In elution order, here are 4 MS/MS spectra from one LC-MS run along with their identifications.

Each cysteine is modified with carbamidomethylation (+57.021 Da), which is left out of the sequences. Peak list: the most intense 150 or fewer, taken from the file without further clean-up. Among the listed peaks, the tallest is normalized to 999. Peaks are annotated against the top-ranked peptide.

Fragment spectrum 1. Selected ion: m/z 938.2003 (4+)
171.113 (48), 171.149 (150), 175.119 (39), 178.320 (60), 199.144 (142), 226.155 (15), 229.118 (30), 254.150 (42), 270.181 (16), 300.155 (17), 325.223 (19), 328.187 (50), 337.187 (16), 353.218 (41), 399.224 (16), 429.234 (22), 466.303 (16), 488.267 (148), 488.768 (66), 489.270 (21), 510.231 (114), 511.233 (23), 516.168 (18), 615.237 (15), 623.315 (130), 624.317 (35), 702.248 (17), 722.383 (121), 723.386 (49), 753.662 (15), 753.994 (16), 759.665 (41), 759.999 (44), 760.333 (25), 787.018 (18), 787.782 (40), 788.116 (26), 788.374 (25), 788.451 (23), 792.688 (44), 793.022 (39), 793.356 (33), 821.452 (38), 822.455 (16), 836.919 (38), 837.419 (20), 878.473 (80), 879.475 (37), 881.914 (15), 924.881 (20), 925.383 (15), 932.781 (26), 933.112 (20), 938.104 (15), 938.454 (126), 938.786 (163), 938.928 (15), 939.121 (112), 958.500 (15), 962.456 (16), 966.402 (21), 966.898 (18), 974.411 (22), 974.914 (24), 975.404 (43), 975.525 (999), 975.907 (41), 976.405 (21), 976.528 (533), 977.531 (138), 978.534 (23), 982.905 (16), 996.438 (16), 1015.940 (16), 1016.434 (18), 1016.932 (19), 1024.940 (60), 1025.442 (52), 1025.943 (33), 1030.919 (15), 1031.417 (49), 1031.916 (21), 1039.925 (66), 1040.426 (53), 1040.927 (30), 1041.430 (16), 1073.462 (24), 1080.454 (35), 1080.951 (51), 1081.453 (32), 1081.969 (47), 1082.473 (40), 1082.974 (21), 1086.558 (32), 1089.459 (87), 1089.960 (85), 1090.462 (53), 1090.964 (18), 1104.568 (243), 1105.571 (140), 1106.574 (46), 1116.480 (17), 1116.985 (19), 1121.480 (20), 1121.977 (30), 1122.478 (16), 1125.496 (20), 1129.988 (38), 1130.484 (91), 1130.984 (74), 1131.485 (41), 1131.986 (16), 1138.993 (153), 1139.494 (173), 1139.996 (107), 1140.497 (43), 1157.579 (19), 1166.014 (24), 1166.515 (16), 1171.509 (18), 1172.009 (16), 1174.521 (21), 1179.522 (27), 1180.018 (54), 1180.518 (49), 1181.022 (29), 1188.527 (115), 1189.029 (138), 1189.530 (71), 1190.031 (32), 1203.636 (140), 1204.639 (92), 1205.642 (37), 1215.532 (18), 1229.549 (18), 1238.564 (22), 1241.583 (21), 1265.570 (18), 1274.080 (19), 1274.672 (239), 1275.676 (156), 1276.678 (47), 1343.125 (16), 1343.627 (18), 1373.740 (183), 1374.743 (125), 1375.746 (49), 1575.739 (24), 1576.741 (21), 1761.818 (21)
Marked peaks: 171.113 (int. VA); 171.149 (a2); 175.119 (y1); 199.144 (b2); 229.118 (int. VE); 254.150 (int. PGV); 270.181 (int. VVA); 300.155 (int. AVE); 328.187 (b3); 353.218 (int. PGVV); 399.224 (int. VAVE); 429.234 (b4); 466.303 (int. PGVVI); 488.267 (y9(2+)); 488.768 (y9(2+) iso1); 489.270 (y9(2+) iso2); 510.231 (y4); 511.233 (y4 iso1); 623.315 (y5); 624.317 (y5 iso1); 722.383 (y6); 723.386 (y6 iso1); 788.374 (b15(2+)); 821.452 (y7); 822.455 (y7 iso1); 878.473 (y8); 879.475 (y8 iso1); 958.500 (y9-NH3); 962.456 (b10); 975.525 (y9); 976.528 (y9 iso1); 977.531 (y9 iso2); 978.534 (y9 iso3); 996.438 (b18(2+)); 1015.940 (b19-H2O(2+)); 1016.434 (b19-H2O(2+) iso1); 1016.932 (b19-H2O(2+) iso2); 1073.462 (b20-NH3(2+)); 1081.969 (b20(2+)); 1082.473 (b20(2+) iso1); 1082.974 (b20(2+) iso2); 1086.558 (y10-H2O); 1104.568 (y10); 1105.571 (y10 iso1); 1106.574 (y10 iso2); 1129.988 (b21-H2O(2+)); 1130.484 (b21-NH3(2+)); 1130.984 (b21-NH3(2+) iso1); 1131.485 (b21-NH3(2+) iso2); 1131.986 (b21-NH3(2+) iso3); 1138.993 (b21(2+)); 1139.494 (b21(2+) iso1); 1139.996 (b21(2+) iso2); 1140.497 (b21(2+) iso3); 1179.522 (b22-H2O(2+)); 1180.018 (b22-NH3(2+)); 1180.518 (b22-NH3(2+) iso1); 1181.022 (b22-NH3(2+) iso2); 1188.527 (b22(2+)); 1189.029 (b22(2+) iso1); 1189.530 (b22(2+) iso2); 1190.031 (b22(2+) iso3); 1203.636 (y11); 1204.639 (y11 iso1); 1205.642 (y11 iso2); 1229.549 (b23-NH3(2+)); 1274.672 (y12); 1275.676 (y12 iso1); 1276.678 (y12 iso2); 1373.740 (y13); 1374.743 (y13 iso1); 1375.746 (y13 iso2); 1575.739 (b15); 1576.741 (b15 iso1); 1761.818 (b16)
Best hit: VVETGGNSFAAEREQWDDGNNVVAVEPGVVIGYDR with an M+1 precursor, probability 0.98
Explained intensity: 72%; Bonds covered: 20 of 34; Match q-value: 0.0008

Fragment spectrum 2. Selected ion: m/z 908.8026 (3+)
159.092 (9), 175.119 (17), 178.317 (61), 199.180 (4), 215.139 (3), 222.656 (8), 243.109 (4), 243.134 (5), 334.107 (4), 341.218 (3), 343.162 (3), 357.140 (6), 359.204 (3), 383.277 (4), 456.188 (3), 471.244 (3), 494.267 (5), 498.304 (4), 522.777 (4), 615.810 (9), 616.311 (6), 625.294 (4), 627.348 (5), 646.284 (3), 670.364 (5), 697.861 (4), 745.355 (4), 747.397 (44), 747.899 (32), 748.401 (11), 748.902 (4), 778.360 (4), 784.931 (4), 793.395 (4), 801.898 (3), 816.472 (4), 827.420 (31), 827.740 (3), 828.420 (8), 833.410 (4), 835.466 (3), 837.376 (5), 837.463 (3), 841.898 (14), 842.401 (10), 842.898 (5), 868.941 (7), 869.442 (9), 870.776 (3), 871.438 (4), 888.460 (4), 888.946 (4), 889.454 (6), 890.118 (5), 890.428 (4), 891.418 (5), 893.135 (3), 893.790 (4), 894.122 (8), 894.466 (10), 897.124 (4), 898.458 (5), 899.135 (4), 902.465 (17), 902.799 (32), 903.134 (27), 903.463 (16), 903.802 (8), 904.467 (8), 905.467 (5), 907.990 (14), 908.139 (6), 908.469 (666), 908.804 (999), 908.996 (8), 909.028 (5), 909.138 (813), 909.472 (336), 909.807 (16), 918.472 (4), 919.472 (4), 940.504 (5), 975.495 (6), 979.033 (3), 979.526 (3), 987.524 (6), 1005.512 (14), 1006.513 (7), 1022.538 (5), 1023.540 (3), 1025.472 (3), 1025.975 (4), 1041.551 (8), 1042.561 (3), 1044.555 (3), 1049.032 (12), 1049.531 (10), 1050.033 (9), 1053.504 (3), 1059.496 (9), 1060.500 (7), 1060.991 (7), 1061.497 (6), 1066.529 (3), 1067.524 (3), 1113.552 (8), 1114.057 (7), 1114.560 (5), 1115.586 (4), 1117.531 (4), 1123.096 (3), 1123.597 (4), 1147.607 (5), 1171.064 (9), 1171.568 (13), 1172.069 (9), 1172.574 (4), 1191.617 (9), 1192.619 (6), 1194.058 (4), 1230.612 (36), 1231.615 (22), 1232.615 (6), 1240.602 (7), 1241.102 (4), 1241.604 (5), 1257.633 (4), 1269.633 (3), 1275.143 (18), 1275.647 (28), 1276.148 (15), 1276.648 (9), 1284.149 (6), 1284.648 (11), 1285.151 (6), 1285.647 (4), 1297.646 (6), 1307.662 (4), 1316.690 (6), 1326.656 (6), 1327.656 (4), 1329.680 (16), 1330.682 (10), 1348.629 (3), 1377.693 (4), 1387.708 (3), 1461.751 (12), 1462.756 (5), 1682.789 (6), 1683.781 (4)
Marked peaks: 159.092 (imm. W); 175.119 (y1); 199.180 (a2); 215.139 (int. EL-CO); 222.656 (y3(2+)); 243.134 (int. EL); 343.162 (int. VGAD); 383.277 (b3); 494.267 (b8(2+)); 498.304 (b4); 522.777 (b9(2+)); 615.810 (b11(2+)); 616.311 (b11(2+) iso1); 627.348 (b5); 670.364 (y5-NH3); 697.861 (y11(2+)); 747.397 (y12(2+)); 747.899 (y12(2+) iso1); 748.401 (y12(2+) iso2); 748.902 (y12(2+) iso3); 801.898 (b14(2+)); 868.941 (y15(2+)); 869.442 (y15(2+) iso1); 870.776 (y22(3+)); 871.438 (b7-NH3); 888.460 (b7); 902.465 (prec-H2O(3+)); 902.799 (prec-NH3(3+)); 903.134 (prec-NH3(3+) iso1); 903.463 (prec-NH3(3+) iso2); 903.802 (prec-NH3(3+) iso3); 908.469 (prec(3+)); 908.804 (prec(3+) iso1); 909.138 (prec(3+) iso2); 909.472 (prec(3+) iso3); 918.472 (y16(2+)); 975.495 (y17(2+)); 987.524 (b8); 1005.512 (y8-NH3); 1006.513 (y8-NH3 iso1); 1022.538 (y8); 1023.540 (y8 iso1); 1044.555 (b9); 1049.032 (y18(2+)); 1049.531 (y18(2+) iso1); 1050.033 (y18(2+) iso2); 1113.552 (y19(2+)); 1114.057 (y19(2+) iso1); 1114.560 (y19(2+) iso2); 1115.586 (b10); 1171.064 (y20(2+)); 1171.568 (y20(2+) iso1); 1172.069 (y20(2+) iso2); 1172.574 (y20(2+) iso3); 1191.617 (y10-NH3); 1192.619 (y10-NH3 iso1); 1230.612 (b11); 1231.615 (b11 iso1); 1232.615 (b11 iso2); 1240.602 (y21-NH3(2+)); 1241.102 (y21-NH3(2+) iso1); 1241.604 (y21-NH3(2+) iso2); 1275.143 (b22(2+)); 1275.647 (b22(2+) iso1); 1276.148 (b22(2+) iso2); 1276.648 (b22(2+) iso3); 1329.680 (b12); 1330.682 (b12 iso1); 1377.693 (y11-NH3)
Best hit: ILRDEFNVGADVWSVTSFNELRR with an M+1 precursor, probability 0.99
Explained intensity: 87%; Bonds covered: 15 of 22; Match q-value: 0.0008

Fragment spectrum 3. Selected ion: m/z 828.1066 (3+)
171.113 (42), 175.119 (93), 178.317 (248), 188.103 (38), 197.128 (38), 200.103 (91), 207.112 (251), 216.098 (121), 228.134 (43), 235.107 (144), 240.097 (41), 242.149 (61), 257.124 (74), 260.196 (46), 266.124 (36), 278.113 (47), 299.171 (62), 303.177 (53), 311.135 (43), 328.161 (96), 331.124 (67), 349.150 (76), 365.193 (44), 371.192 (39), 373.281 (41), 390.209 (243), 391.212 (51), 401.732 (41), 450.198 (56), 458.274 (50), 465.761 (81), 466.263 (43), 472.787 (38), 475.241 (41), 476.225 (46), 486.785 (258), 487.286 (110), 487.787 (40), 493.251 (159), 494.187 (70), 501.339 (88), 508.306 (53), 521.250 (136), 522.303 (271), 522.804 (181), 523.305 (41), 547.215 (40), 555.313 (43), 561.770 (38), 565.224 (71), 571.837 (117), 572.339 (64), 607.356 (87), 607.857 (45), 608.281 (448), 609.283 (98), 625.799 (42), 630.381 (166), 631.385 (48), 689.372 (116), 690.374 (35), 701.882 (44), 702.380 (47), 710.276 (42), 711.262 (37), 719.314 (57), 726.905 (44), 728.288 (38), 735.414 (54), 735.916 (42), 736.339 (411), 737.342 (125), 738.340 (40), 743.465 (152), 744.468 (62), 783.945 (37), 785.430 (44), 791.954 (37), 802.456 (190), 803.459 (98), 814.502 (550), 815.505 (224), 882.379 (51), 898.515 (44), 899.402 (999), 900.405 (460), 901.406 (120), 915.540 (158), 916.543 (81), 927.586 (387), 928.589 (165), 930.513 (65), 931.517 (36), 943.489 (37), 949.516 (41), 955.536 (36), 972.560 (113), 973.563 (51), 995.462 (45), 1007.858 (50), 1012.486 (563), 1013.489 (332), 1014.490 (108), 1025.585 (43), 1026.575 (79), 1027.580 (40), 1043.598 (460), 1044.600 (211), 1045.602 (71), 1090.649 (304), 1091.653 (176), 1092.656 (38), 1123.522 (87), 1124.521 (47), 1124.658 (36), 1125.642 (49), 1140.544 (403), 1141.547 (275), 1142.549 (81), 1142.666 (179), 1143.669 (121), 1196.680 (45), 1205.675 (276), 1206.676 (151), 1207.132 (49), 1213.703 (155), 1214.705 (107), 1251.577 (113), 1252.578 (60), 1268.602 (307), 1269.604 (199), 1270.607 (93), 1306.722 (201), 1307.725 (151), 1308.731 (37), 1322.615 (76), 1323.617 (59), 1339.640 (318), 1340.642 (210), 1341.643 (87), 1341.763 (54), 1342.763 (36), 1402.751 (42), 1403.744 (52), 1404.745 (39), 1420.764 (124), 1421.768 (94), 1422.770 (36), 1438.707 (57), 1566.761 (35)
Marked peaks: 171.113 (int. LG); 175.119 (y1); 188.103 (int. SQ-CO); 197.128 (int. PV); 200.103 (int. AQ); 216.098 (int. SQ); 228.134 (b2); 242.149 (int. QL); 257.124 (int. QQ); 266.124 (int. HQ); 299.171 (int. VAQ); 303.177 (y2); 328.161 (int. AQQ); 365.193 (b3); 390.209 (y3); 391.212 (y3 iso1); 401.732 (b7(2+)); 458.274 (b8(2+)); 475.241 (b4-H2O); 476.225 (b4-NH3); 486.785 (b9(2+)); 487.286 (b9(2+) iso1); 487.787 (b9(2+) iso2); 493.251 (b4); 522.303 (b10(2+)); 522.804 (b10(2+) iso1); 523.305 (b10(2+) iso2); 561.770 (y9-H2O(2+)); 571.837 (b11(2+)); 572.339 (b11(2+) iso1); 607.356 (b12(2+)); 607.857 (b12(2+) iso1); 608.281 (y5); 609.283 (y5 iso1); 625.799 (y10-H2O(2+)); 689.372 (b6); 690.374 (b6 iso1); 719.314 (y6-NH3); 726.905 (b14-NH3(2+)); 735.414 (b14(2+)); 735.916 (b14(2+) iso1); 736.339 (y6); 737.342 (y6 iso1); 738.340 (y6 iso2); 785.430 (b7-NH3); 791.954 (b15(2+)); 802.456 (b7); 803.459 (b7 iso1); 882.379 (y7-NH3); 898.515 (b8-NH3); 899.402 (y7); 900.405 (y7 iso1); 901.406 (y7 iso2); 915.540 (b8); 916.543 (b8 iso1); 955.536 (b9-NH3); 972.560 (b9); 973.563 (b9 iso1); 995.462 (y8-NH3); 1012.486 (y8); 1013.489 (y8 iso1); 1014.490 (y8 iso2); 1025.585 (b10-H2O); 1026.575 (b10-NH3); 1027.580 (b10-NH3 iso1); 1043.598 (b10); 1044.600 (b10 iso1); 1045.602 (b10 iso2); 1123.522 (y9-NH3); 1124.521 (y9-NH3 iso1); 1124.658 (b11-H2O); 1125.642 (b11-NH3); 1140.544 (y9); 1141.547 (y9 iso1); 1142.549 (y9 iso2); 1142.666 (b11); 1143.669 (b11 iso1); 1196.680 (b12-NH3); 1213.703 (b12); 1214.705 (b12 iso1); 1251.577 (y10-NH3); 1252.578 (y10-NH3 iso1); 1268.602 (y10); 1269.604 (y10 iso1); 1270.607 (y10 iso2); 1322.615 (y11-NH3); 1323.617 (y11-NH3 iso1); 1339.640 (y11); 1340.642 (y11 iso1); 1341.643 (y11 iso2); 1341.763 (b13); 1342.763 (b13 iso1); 1438.707 (y12); 1566.761 (y14)
Best hit: QVHQPVILGAVAQQLYQAM(ox)SQR with an M+1 precursor, probability 0.99
Explained intensity: 68%; Bonds covered: 18 of 21; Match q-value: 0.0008

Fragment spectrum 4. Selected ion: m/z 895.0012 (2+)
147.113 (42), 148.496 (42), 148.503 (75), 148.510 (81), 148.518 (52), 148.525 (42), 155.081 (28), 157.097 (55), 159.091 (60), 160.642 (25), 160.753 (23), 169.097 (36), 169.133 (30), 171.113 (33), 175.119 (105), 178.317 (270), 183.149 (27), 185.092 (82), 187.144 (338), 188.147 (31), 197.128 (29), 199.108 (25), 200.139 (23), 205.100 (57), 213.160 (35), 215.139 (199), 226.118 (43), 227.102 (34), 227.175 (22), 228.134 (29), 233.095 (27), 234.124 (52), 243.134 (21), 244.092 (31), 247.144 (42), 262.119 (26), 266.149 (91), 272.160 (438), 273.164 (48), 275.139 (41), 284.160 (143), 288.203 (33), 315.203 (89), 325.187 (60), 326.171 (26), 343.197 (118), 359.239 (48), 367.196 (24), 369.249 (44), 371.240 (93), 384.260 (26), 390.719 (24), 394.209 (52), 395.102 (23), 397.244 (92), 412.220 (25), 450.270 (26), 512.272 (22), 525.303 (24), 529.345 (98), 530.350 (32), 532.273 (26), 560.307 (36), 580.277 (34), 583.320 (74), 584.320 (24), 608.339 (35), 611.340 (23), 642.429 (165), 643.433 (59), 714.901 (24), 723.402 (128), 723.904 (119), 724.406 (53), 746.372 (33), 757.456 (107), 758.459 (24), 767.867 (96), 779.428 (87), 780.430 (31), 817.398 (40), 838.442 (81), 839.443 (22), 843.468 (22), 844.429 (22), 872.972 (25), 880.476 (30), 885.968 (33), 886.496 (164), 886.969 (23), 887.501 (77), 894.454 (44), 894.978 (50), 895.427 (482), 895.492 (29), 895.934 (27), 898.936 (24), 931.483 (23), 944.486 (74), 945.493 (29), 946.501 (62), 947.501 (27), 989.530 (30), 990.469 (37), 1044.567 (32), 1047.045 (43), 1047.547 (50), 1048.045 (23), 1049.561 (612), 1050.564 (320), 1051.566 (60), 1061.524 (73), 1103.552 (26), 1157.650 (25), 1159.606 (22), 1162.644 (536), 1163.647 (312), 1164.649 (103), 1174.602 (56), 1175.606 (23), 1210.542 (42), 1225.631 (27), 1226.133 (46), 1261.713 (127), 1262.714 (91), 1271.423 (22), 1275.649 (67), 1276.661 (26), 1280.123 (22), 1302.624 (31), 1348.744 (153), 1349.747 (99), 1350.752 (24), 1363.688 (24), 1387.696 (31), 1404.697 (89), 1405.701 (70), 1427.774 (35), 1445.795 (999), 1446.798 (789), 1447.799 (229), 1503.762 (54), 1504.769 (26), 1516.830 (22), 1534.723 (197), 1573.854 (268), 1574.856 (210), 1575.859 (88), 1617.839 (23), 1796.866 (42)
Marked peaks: 157.097 (int. PS-CO); 169.097 (int. AP); 171.113 (int. IG); 175.119 (y1); 185.092 (int. PS); 187.144 (a2); 188.147 (a2 iso1); 197.128 (b2-H2O); 213.160 (int. VI); 215.139 (b2); 226.118 (int. GAP); 266.149 (int. PSV-H2O); 272.160 (b3); 273.164 (b3 iso1); 284.160 (int. PSV); 288.203 (y2); 315.203 (a4); 325.187 (b4-H2O); 343.197 (b4); 359.239 (y3); 397.244 (int. PSVI); 529.345 (y5); 530.350 (y5 iso1); 560.307 (int. PSVIY); 608.339 (b7-H2O); 642.429 (y6); 643.433 (y6 iso1); 723.402 (y13(2+)); 723.904 (y13(2+) iso1); 724.406 (y13(2+) iso2); 757.456 (y7); 758.459 (y7 iso1); 886.496 (y8); 887.501 (y8 iso1); 1049.561 (y9); 1050.564 (y9 iso1); 1051.566 (y9 iso2); 1162.644 (y10); 1163.647 (y10 iso1); 1164.649 (y10 iso2); 1261.713 (y11); 1262.714 (y11 iso1); 1348.744 (y12); 1349.747 (y12 iso1); 1350.752 (y12 iso2); 1427.774 (y13-H2O); 1445.795 (y13); 1446.798 (y13 iso1); 1447.799 (y13 iso2); 1516.830 (y14); 1573.854 (y15); 1574.856 (y15 iso1); 1575.859 (y15 iso2)
Best hit: TIGAPSVIYEDLGLALR with an M+1 precursor, probability 0.99
Explained intensity: 65%; Bonds covered: 14 of 16; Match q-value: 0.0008

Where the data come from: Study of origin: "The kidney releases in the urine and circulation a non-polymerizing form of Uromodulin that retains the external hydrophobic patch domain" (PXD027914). Sample details: organism: Homo sapiens; method: Orbitrap Fusion Lumos, trypsin digest, EThcD. The peptides come from proteins digested with trypsin. For these spectra the fragmentation method was HCD.